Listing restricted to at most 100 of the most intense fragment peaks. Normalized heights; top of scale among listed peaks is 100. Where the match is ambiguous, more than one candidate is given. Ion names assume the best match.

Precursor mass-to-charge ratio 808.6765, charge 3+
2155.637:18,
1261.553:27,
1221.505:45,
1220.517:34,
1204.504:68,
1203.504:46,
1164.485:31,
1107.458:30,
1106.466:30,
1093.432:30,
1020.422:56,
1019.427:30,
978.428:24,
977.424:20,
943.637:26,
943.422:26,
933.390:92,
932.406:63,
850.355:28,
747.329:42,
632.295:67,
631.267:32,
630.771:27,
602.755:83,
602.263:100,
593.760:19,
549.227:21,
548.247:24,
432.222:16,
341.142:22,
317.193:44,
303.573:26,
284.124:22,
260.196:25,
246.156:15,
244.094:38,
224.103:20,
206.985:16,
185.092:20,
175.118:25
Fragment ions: 175.12 y1 | 185.09 PS internal | 244.09 GEG internal | 246.16 y2 | 284.12 b3 | 317.19 y3 | 432.22 y4 | 548.25 b6-H2O | 549.23 b6-NH3 | 602.76 y12++ | 631.27 y13++ | 632.30 y6 | 747.33 y7 | 933.39 y9 | 977.42 b11 | 978.43 b11 isotope | 1020.42 y10 | 1107.46 y11 | 1203.50 b14-NH3 | 1204.50 y12 | 1220.52 b14
Ranked matches: {"EPGPQGPGEGADAGPSSGQ[Deamidated]DAEDAAR": "favoured", "EPGPQ[Deamidated]GPGEGADAGPSSGQDAEDAAR": "outside chance"}
The peaks do not settle the modification site.
Precursor neutral mass: 2423.008 Da

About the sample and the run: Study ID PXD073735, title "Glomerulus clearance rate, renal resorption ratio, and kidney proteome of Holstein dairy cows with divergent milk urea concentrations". Biological source: Bos taurus. Sample conditions: strain: German Holstein; material: kidney cortex and medulla; medium: total mixed ration, 15% crude protein. The digesting enzyme was trypsin. Instrument of acquisition: Q Exactive HF.